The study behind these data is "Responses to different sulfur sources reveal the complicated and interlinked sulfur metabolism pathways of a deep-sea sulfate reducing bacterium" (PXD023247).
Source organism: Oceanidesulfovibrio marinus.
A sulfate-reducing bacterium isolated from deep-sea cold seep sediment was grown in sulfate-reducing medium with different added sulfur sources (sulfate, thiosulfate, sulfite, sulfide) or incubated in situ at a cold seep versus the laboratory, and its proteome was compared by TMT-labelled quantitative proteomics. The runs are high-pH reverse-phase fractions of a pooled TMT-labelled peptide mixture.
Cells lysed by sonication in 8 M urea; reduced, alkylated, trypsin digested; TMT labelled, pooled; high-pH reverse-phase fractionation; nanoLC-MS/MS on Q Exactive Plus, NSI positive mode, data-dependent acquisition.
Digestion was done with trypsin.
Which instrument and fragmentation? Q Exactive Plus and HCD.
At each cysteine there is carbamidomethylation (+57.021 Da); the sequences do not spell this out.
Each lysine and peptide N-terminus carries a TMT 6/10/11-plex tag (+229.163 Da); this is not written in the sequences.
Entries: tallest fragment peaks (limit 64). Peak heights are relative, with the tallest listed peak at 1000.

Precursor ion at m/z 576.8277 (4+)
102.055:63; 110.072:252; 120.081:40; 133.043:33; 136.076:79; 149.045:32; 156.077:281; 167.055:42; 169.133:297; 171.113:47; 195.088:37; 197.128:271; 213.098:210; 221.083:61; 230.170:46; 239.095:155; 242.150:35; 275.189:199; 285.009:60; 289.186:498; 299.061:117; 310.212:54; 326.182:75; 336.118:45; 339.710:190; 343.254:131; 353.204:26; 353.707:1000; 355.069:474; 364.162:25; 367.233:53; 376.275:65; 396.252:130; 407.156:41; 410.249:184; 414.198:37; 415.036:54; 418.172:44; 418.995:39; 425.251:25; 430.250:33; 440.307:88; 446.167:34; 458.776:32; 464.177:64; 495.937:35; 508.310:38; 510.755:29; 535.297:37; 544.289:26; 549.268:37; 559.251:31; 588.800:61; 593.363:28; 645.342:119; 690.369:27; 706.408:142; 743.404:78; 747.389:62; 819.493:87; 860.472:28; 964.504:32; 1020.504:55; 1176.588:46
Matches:
#1 LPHEIPVLGVCLGHQVLGH: 99%
Formula: C102[13C]4H171N28[15N]O26S; Mass error: +1.8 ppm; Share of listed intensity explained: 67%; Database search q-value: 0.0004; From protein: Aminodeoxychorismate/anthranilate synthase component II (DQK91_05020, A0A6P1ZJX3); Position in protein: 70-88; Taxon: Oceanidesulfovibrio marinus; Measured neutral mass: 2303.282 Da; Peptide ends: one end was not made by the enzyme; Residues the ladder does not order: H14-Q15
Fragment ions:
102.055:63 <E immonium>; 110.072:252 <H immonium>; 120.081:40 <unassigned>; 133.043:33 <C(cam) immonium>; 136.076:79 <unassigned>; 149.045:32 <unassigned>; 156.077:281 <y1>; 167.055:42 <unassigned>; 169.133:297 <internal-PV-CO>; 171.113:47 <internal-LG>; 195.088:37 <y2-H2O>; 197.128:271 <internal-PV>; 213.098:210 <y2>; 221.083:61 <unassigned>; 230.170:46 <intact tag>; 239.095:155 <unassigned>; 242.150:35 <unassigned>; 275.189:199 <unassigned>; 285.009:60 <unassigned>; 289.186:498 <b3++>; 299.061:117 <unassigned>; 310.212:54 <internal-IPV>; 326.182:75 <y3>; 336.118:45 <unassigned>; 339.710:190 <unassigned>; 343.254:131 <b1>; 353.204:26 <unassigned>; 353.707:1000 <b4++>; 355.069:474 <unassigned>; 364.162:25 <internal-PHE>; 367.233:53 <internal-PVLG>; 376.275:65 <unassigned>; 396.252:130 <unassigned>; 407.156:41 <unassigned>; 410.249:184 <b5++>; 414.198:37 <unassigned>; 415.036:54 <unassigned>; 418.172:44 <unassigned>; 418.995:39 <unassigned>; 425.251:25 <y4>; 430.250:33 <unassigned>; 440.307:88 <b2>; 446.167:34 <unassigned>; 458.776:32 <b6++>; 464.177:64 <unassigned>; 495.937:35 <y14+++>; 508.310:38 <b7++>; 510.755:29 <y9++>; 535.297:37 <unassigned>; 544.289:26 <unassigned>; 549.268:37 <unassigned>; 559.251:31 <unassigned>; 588.800:61 <y11++>; 593.363:28 <b9++>; 645.342:119 <y12++>; 690.369:27 <y6>; 706.408:142 <b4>; 743.404:78 <y14++>; 747.389:62 <y7>; 819.493:87 <b5>; 860.472:28 <y8>; 964.504:32 <unassigned>; 1020.504:55 <y9>; 1176.588:46 <y11>